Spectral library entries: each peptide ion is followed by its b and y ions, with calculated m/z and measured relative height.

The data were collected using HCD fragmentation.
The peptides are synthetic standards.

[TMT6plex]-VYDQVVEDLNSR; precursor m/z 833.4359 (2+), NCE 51
x: 175.119; intensity: 0.49; id: y1
x: 262.151; intensity: 0.17; id: y2
x: 329.239; intensity: 0.52; id: b1
x: 376.194; intensity: 0.08; id: y3
x: 489.278; intensity: 0.40; id: y4
x: 492.302; intensity: 0.20; id: b2
x: 604.305; intensity: 0.07; id: y5
x: 607.329; intensity: 1.00; id: b3
x: 733.348; intensity: 0.02; id: y6
x: 735.387; intensity: 0.45; id: b4
x: 832.416; intensity: 0.01; id: y7
x: 834.456; intensity: 0.08; id: b5
x: 933.524; intensity: 0.01; id: b6
x: 1059.543; intensity: 0.01; id: y9

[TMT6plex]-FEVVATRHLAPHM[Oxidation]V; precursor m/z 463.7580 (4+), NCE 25
x: 250.120; intensity: 0.01; id: y4^2
x: 265.122; intensity: 0.08; id: y2
x: 342.181; intensity: 0.01; id: y6^2
x: 377.239; intensity: 0.11; id: b1
x: 383.538; intensity: 0.07; id: y10^3
x: 390.559; intensity: 0.04; id: b8^3
x: 402.181; intensity: 0.06; id: y3
x: 416.561; intensity: 0.20; id: y11^3
x: 428.254; intensity: 0.10; id: b9^3
x: 449.584; intensity: 0.04; id: y12^3
x: 451.933; intensity: 0.12; id: b10^3
x: 488.761; intensity: 0.02; id: y8^2
x: 499.233; intensity: 0.29; id: y4
x: 506.281; intensity: 0.76; id: b2
x: 529.970; intensity: 0.12; id: b12^3
x: 539.285; intensity: 0.16; id: y9^2
x: 570.270; intensity: 0.06; id: y5
x: 574.803; intensity: 1.00; id: y10^2
x: 578.982; intensity: 0.03; id: b13^3
x: 585.335; intensity: 0.34; id: b8^2
x: 605.350; intensity: 0.85; id: b3
x: 624.338; intensity: 0.46; id: y11^2
x: 641.877; intensity: 0.04; id: b9^2
x: 673.872; intensity: 0.04; id: y12^2
x: 677.396; intensity: 0.09; id: b10^2
x: 704.418; intensity: 0.07; id: b4

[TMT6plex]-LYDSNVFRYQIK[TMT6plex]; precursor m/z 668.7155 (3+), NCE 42
x: 343.254; intensity: 0.62; id: b1
x: 376.276; intensity: 1.00; id: y1
x: 468.795; intensity: 0.04; id: y5^2
x: 489.360; intensity: 0.46; id: y2
x: 506.318; intensity: 0.21; id: b2
x: 542.329; intensity: 0.05; id: y6^2
x: 591.863; intensity: 0.04; id: y7^2
x: 612.832; intensity: 0.12; id: b8^2
x: 617.418; intensity: 0.26; id: y3
x: 621.345; intensity: 0.76; id: b3
x: 648.885; intensity: 0.04; id: y8^2
x: 692.401; intensity: 0.60; id: y9^2
x: 694.364; intensity: 0.02; id: b9^2
x: 708.377; intensity: 0.23; id: b4
x: 749.914; intensity: 0.08; id: y10^2
x: 758.393; intensity: 0.09; id: b10^2
x: 780.482; intensity: 0.38; id: y4
x: 814.935; intensity: 0.04; id: b11^2
x: 822.419; intensity: 0.59; id: b5
x: 831.446; intensity: 0.15; id: y11^2
x: 921.488; intensity: 0.23; id: b6
x: 1068.556; intensity: 0.06; id: b7
x: 1083.651; intensity: 0.03; id: y6
x: 1383.795; intensity: 0.02; id: y9

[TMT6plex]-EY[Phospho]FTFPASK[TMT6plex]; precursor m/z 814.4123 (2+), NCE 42
x: 359.213; intensity: 0.58; id: b1
x: 376.276; intensity: 0.39; id: y1
x: 463.308; intensity: 0.35; id: y2
x: 534.345; intensity: 0.11; id: y3
x: 602.242; intensity: 0.32; id: b2
x: 631.398; intensity: 1.00; id: y4
x: 749.311; intensity: 0.23; id: b3
x: 778.466; intensity: 0.16; id: y5
x: 850.359; intensity: 0.15; id: b4
x: 879.514; intensity: 0.09; id: y6
x: 997.427; intensity: 0.11; id: b5
x: 1026.582; intensity: 0.04; id: y7
x: 1094.480; intensity: 0.01; id: b6
x: 1165.517; intensity: 0.01; id: b7

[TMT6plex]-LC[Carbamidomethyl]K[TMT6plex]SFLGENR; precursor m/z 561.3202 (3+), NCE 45
x: 175.119; intensity: 0.93; id: y1
x: 289.162; intensity: 1.00; id: y2
x: 343.254; intensity: 0.39; id: b1
x: 368.193; intensity: 0.02; id: y6^2
x: 418.204; intensity: 0.05; id: y3
x: 430.775; intensity: 0.19; id: b3^2
x: 474.291; intensity: 0.49; id: b4^2
x: 475.226; intensity: 0.26; id: y4
x: 503.285; intensity: 0.21; id: b2
x: 547.825; intensity: 0.48; id: b5^2
x: 588.310; intensity: 0.22; id: y5
x: 604.367; intensity: 0.18; id: b6^2
x: 632.878; intensity: 0.20; id: b7^2
x: 670.353; intensity: 0.08; id: y9^2
x: 697.399; intensity: 0.09; id: b8^2
x: 735.378; intensity: 0.17; id: y6
x: 754.421; intensity: 0.10; id: b9^2
x: 822.410; intensity: 0.27; id: y7
x: 1179.668; intensity: 0.02; id: y8
x: 1339.699; intensity: 0.03; id: y9

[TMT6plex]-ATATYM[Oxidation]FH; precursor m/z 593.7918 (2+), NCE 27
x: 156.077; intensity: 1.00; id: y1
x: 301.207; intensity: 0.04; id: b1
x: 303.145; intensity: 0.37; id: y2
x: 402.255; intensity: 0.02; id: b2
x: 450.181; intensity: 0.06; id: y3
x: 473.292; intensity: 0.05; id: b3
x: 574.340; intensity: 0.17; id: b4
x: 613.244; intensity: 0.02; id: y4
x: 714.292; intensity: 0.02; id: y5
x: 737.403; intensity: 0.26; id: b5
x: 884.439; intensity: 0.34; id: b6
x: 1031.507; intensity: 0.34; id: b7

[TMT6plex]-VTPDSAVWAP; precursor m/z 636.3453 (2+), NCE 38
x: 116.071; intensity: 0.38; id: y1
x: 187.108; intensity: 0.24; id: y2
x: 329.239; intensity: 0.11; id: b1
x: 430.286; intensity: 0.29; id: b2
x: 543.293; intensity: 0.17; id: y5
x: 642.366; intensity: 0.22; id: b4
x: 729.398; intensity: 0.28; id: b5
x: 800.435; intensity: 1.00; id: b6
x: 899.504; intensity: 0.88; id: b7
x: 1085.583; intensity: 0.05; id: b8
x: 1156.620; intensity: 0.01; id: b9